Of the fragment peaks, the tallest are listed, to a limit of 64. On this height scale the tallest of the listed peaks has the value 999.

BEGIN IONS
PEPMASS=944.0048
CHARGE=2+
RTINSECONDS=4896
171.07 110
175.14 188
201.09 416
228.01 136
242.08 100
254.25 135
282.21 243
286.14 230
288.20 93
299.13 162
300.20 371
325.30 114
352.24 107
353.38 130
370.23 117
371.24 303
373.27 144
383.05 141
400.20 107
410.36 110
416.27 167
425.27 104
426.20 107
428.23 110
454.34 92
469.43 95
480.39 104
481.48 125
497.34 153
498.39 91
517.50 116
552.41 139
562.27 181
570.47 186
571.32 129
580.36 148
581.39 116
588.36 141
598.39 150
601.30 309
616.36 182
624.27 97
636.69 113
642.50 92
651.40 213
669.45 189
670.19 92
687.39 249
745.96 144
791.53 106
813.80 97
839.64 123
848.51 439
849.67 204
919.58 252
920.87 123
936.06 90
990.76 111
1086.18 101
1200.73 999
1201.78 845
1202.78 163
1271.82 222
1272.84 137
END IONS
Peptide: EAVAGSTAPLAAGGGFELLR (high)
Molecular formula: C83H135N23O27
Calculated mass: 1885.9898 Da
Precursor error: +2.8 ppm
Matched intensity: 57%
Cleavages seen: 12 of 19
Taxon: Methylorubrum extorquens
Order taken from the database: E1-A2, S6-T7, L10-A11, G14-L18
Peaks accounted for: 175.14 y1, 201.09 b2, 282.21 b3-H2O, 288.20 y2, 300.20 b3, 371.24 b4, 400.20 a5, 428.23 b5, 497.34 b6-H2O, 552.41 y11 2+, 588.36 a7, 598.39 b7-H2O, 601.30 y12 2+, 616.36 b7, 636.69 y13 2+, 669.45 b8-H2O, 687.39 b8, 791.53 y7, 848.51 y8, 849.67 y8 13C, 919.58 y9, 1200.73 y12, 1201.78 y12 13C, 1271.82 y13, 1272.84 y13 13C

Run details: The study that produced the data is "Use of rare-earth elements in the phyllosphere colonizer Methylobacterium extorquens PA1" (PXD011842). Organism of origin: Methylorubrum extorquens PA1. Sample details: strain: PA1; material: bacterial cells. Proteolysis: trypsin. The instrument was Orbitrap Fusion, and the fragmentation method was HCD. Fragment m/z values are accurate only to about 0.5.